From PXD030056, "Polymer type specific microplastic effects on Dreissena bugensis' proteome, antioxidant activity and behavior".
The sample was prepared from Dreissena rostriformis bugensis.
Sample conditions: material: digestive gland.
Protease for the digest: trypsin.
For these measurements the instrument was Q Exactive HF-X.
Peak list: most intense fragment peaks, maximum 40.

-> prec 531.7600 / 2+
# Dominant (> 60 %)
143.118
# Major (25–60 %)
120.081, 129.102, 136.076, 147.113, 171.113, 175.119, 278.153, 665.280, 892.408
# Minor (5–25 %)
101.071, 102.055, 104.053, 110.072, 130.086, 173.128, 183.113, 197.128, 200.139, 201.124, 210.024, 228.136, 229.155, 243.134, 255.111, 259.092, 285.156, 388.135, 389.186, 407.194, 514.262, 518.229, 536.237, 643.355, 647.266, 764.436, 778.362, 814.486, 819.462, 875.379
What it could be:
#1 GLNLEEEMK | firm
Formula: C44H75N11O17S | Precursor mass error: -0.8 ppm | Matched intensity: 67% | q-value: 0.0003 | Observed mass: 1061.505 Da
Assignments: 147.113 -> y1, 278.153 -> y2, 407.194 -> y3, 536.237 -> y4, 665.280 -> y5, 778.362 -> y6, 892.408 -> y7, 171.113 -> b2, 285.156 -> b3, 129.102 -> y1-H2O, 130.086 -> y1-NH3, 389.186 -> y3-H2O, 518.229 -> y4-H2O, 647.266 -> y5-H2O, 875.379 -> y7-NH3, 143.118 -> a2, 200.139 -> internal LN-CO, 228.136 -> internal LN, 243.134 -> internal LE, 259.092 -> internal EE, 388.135 -> internal EEE, 102.055 -> imm. E, 104.053 -> imm. M